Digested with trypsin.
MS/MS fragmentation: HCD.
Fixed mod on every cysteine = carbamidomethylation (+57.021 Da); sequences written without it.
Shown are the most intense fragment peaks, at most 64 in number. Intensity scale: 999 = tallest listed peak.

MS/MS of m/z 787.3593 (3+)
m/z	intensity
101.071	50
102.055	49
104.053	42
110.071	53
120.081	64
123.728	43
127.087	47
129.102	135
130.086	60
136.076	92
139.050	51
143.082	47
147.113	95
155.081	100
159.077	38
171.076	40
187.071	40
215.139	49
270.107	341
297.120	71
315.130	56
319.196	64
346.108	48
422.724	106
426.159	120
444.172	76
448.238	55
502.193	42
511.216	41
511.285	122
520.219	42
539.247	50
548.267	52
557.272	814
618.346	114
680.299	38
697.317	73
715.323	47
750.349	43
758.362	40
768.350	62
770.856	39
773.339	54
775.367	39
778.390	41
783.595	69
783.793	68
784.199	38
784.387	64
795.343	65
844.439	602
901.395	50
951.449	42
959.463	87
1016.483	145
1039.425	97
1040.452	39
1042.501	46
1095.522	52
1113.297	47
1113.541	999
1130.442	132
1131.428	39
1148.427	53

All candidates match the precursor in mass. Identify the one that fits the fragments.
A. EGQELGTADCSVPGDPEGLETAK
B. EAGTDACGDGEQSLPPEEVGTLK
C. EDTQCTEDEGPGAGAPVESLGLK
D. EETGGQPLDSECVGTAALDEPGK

A
Ion matches (b and y): 15 for A, 1 for B, 1 for C and 1 for D.

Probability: 0.99
Fragment assignments: 101.071 -> imm Q; 102.055 -> a1; 127.087 -> internal PG-CO; 129.102 -> y1-H2O; 130.086 -> y1-NH3; 147.113 -> y1; 155.081 -> internal PG; 159.077 -> a2; 187.071 -> b2; 270.107 -> internal PGD; 297.120 -> b3-H2O; 315.130 -> b3; 319.196 -> y3; 422.724 -> y8++; 426.159 -> b4-H2O; 444.172 -> b4; 448.238 -> y4; 539.247 -> b5-H2O; 548.267 -> y11-H2O++; 557.272 -> y11++; 618.346 -> y6; 697.317 -> b7-H2O; 715.323 -> b7; 768.350 -> b8-H2O; 844.439 -> y8; 901.395 -> b9; 959.463 -> y9; 1016.483 -> y10; 1095.522 -> y11-H2O; 1113.541 -> y11; 1130.442 -> b11-H2O; 1131.428 -> b11-NH3